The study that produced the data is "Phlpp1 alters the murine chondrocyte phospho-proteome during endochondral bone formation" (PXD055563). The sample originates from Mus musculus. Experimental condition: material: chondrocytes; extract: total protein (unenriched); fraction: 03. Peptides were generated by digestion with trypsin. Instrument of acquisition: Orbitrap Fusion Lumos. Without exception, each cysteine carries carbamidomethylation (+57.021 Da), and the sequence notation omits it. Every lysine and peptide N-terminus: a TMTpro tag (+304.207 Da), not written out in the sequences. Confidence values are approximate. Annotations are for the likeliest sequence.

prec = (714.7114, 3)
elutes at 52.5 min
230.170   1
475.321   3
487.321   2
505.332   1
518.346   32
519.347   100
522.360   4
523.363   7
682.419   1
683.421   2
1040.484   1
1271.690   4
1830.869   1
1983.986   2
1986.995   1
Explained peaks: b2 475.321
Top candidate: VALENDDRSEEEK
Posterior probability: 60%
Next best: something unlisted, 40%
Precursor neutral mass: 2141.112 Da